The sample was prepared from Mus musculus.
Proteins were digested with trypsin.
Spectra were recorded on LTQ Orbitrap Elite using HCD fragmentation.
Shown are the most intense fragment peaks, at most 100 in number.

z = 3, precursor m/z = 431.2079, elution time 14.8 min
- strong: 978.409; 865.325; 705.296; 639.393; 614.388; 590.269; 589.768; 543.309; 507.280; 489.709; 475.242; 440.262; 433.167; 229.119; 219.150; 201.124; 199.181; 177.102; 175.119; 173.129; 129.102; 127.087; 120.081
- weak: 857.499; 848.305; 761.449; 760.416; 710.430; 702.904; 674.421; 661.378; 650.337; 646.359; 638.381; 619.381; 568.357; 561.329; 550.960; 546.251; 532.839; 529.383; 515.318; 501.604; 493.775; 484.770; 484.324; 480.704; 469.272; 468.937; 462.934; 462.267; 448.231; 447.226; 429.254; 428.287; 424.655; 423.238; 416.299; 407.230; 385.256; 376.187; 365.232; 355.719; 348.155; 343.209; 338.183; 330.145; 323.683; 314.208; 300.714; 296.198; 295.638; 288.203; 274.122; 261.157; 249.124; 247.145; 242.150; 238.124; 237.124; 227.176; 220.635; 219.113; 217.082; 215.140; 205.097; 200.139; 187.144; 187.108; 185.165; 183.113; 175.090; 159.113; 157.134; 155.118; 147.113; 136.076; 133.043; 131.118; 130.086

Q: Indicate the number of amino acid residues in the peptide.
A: Number of residues: 10.

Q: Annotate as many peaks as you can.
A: {"y1 +R": 175.12, "y2 +Y": 338.18, "y3 +H": 475.24, "y3++": 238.12, "y4 +D": 590.27, "y4++": 295.64, "y5 +D": 705.30, "y6 +C[Carbamidomethyl]": 865.33, "y6++": 433.17, "y7 +L": 978.41, "y7++": 489.71, "y8++ +L": 546.25, "y9++ +S": 589.77, "b2 +IS": 201.12, "b3 +L": 314.21, "y6-NH3": 848.31, "y6-NH3++": 424.66, "y7-H2O++": 480.70, "b2-H2O": 183.11, "b3-H2O": 296.20, "a2": 173.13, "int LL-CO": 199.18, "int LL": 227.18, "int LC[Carbamidomethyl]": 274.12, "C(cam) immonium": 133.04, "Y immonium": 136.08}

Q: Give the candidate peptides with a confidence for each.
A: ISLLC[Carbamidomethyl]DDHYR
Assignment confidence: 0.99
Probable co-eluting peptide: GFVEFAAKPPAR, 3+, precursor 430.57. Ions: b2 205.10, y3 343.21, y4 440.26, y5 568.36, y6 639.39, y7 710.43, y8 857.50